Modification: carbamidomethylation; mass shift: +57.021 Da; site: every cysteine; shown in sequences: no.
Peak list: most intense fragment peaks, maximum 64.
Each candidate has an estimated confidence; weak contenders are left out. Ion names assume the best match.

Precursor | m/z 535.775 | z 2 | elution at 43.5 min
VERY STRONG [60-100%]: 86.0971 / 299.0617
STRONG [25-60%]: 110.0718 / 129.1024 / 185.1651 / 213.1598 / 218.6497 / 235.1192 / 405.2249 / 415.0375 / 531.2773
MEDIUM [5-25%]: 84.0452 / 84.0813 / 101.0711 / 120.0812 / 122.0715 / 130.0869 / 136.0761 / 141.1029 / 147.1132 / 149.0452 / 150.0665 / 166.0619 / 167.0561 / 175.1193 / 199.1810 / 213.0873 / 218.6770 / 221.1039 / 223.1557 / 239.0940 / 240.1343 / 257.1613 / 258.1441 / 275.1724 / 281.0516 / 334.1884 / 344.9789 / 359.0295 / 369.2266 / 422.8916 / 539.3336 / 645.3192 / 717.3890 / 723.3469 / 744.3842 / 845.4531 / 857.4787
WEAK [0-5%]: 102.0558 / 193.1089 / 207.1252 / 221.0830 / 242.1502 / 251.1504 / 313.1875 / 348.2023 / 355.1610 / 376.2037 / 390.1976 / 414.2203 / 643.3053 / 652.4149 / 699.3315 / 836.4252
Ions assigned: y1 = 147.1132, y2 = 275.1724, y3 = 390.1976, y5 = 723.3469, y6 = 836.4252, b2 = 235.1192, b3 = 348.2023, y1-H2O = 129.1024, y1-NH3 = 130.0869, y2-H2O = 257.1613, y2-NH3 = 258.1441, a2 = 207.1252, Q-NH3 immonium = 84.0452, K-NH3 immonium = 84.0813, L/I immonium = 86.0971, Q immonium = 101.0711, H immonium = 110.0718, F immonium = 120.0812
Best hit: PHIWFDQK [0.95]
Modified residues: none; Explained intensity: 38%; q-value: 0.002; From protein: GH19483p (Dmel\CG9581, Q9W5W7); Precursor neutral mass: 1069.535 Da

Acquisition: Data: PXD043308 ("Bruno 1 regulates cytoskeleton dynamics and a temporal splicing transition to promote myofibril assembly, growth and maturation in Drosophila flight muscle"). Species: Drosophila melanogaster. The sample: material: flight muscle. Proteolysis: trypsin. Spectra from Q Exactive HF, fragmentation method HCD.